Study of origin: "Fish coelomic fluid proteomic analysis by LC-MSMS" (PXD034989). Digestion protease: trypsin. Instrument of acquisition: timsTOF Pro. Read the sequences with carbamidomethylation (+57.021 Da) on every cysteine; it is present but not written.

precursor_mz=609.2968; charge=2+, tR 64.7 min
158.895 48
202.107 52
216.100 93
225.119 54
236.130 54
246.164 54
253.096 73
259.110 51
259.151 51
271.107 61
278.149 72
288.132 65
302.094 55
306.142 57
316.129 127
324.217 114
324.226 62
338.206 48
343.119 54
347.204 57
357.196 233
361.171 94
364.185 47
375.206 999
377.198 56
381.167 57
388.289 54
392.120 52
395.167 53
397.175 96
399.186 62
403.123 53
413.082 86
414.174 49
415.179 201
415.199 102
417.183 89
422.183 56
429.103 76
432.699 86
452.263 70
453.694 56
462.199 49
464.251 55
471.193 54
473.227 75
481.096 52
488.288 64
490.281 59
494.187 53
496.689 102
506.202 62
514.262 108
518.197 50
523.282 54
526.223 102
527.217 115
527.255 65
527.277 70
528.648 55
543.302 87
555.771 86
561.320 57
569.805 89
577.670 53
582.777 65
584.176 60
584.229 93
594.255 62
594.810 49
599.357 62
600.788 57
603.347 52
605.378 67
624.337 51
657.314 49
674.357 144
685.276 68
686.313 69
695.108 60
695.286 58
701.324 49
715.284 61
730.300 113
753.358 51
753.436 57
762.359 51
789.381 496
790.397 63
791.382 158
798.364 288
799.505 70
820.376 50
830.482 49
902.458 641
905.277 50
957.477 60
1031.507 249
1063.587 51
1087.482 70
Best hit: WEIDGEIPMK (high)
Chemical formula: C55H84N12O17S
Error: -0.6 ppm
Intensity explained: 38%
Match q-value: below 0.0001
Protein: Selenoprotein Pb (selenop2, A0A9Q9VZW4)
Position in protein: 40-49
Order taken from the database: G5-E6, M9-K10
Interpreted peaks: 278.149 is y_2, 288.132 is a_2, 316.129 is b_2, 357.196 is y_3-18, 375.206 is y_3, 415.179 is int. EIDG, 488.288 is y_4, 526.223 is b_4-18, 600.788 is parent-17^2, 674.357 is y_6, 730.300 is b_6, 789.381 is y_7, 902.458 is y_8, 1031.507 is y_9